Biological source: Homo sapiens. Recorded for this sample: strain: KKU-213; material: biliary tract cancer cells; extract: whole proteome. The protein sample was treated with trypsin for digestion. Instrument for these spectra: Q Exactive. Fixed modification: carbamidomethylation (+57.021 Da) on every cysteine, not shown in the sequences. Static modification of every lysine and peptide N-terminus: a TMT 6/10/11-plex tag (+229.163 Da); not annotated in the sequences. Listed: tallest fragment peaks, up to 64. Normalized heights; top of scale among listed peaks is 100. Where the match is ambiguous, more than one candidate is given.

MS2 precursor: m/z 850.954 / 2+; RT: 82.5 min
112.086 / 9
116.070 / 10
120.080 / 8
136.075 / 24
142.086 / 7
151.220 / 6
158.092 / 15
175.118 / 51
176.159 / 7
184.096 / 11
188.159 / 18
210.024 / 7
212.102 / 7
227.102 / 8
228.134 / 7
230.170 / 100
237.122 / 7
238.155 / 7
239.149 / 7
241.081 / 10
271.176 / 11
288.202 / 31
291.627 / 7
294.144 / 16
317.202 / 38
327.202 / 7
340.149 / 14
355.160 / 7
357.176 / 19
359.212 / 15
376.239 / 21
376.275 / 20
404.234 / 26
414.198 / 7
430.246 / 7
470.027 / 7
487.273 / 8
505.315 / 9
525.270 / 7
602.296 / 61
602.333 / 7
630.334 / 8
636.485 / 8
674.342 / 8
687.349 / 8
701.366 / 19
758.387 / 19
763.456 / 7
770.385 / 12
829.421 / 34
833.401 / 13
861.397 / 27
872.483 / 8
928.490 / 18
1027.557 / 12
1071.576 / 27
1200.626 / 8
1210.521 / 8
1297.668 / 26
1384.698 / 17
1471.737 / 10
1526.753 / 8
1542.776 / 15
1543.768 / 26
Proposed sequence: SSPEGAAVVQEELR
Estimated confidence: 0.99
Share of listed intensity explained: 53%; Protein match: Nesprin-3 (SYNE3, Q6ZMZ3); Protein positions: 718-731; Order taken from the database: Q10-E12
Fragment annotation:
175.12: y(1) +R
288.20: y(2) +L
674.34: y(5) +QEE
872.48: y(7) +VV
1071.58: y(10) +GAA
1200.63: y(11) +E
1297.67: y(12) +P
1384.70: y(13) +S
317.20: b(1) +S
404.23: b(2) +S
630.33: b(4) +PE
687.35: b(5) +G
758.39: b(6) +A
829.42: b(7) +A
928.49: b(8) +V
1027.56: b(9) +V
158.09: y(1)-NH3
271.18: y(2)-NH3
376.24: a(2)
602.33: a(4)
327.20: int(VVQ)
355.16: int(PEGA)
357.18: int(VQE)
112.09: imm R-NH3
230.17: tag ion